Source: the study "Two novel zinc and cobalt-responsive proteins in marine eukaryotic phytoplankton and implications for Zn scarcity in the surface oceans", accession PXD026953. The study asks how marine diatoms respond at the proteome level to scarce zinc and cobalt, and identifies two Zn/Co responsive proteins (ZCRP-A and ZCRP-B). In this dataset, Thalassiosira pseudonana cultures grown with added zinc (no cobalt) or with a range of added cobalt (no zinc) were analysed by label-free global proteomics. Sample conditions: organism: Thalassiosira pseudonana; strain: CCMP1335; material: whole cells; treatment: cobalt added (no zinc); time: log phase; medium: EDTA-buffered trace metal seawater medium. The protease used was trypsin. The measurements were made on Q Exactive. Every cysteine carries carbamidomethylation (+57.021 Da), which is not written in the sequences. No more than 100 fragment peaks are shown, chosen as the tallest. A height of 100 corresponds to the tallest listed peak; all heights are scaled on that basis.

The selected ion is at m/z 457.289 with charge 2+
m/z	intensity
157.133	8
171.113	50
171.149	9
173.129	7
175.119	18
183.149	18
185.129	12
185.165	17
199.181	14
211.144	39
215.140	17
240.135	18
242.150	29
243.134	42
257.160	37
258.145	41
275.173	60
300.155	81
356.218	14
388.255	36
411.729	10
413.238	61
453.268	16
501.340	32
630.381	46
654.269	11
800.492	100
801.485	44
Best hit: IGIEIIQK
Conf.: secure
Chemical formula: C42H76N10O12; Calculated mass: 912.5644 Da; Share of listed intensity explained: 73%; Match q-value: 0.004; Protein match: Mitochondrial chaperonin (HSP60, B5YLQ5); Position in protein: 441-448; Precursor neutral mass: 912.563 Da; Order taken from the database: Q7-K8
Annotated peaks:
| m/z | ion |
|---|---|
| 171.113 | b2 |
| 215.140 | internal-IE-28 |
| 242.150 | internal-IQ |
| 243.134 | internal-IE |
| 257.160 | y2-18 |
| 258.145 | y2-17 |
| 275.173 | y2 |
| 300.155 | internal-GIE |
| 356.218 | internal-IEI |
| 388.255 | y3 |
| 413.238 | b4 |
| 501.340 | y4 |
| 630.381 | y5 |
| 800.492 | y7 |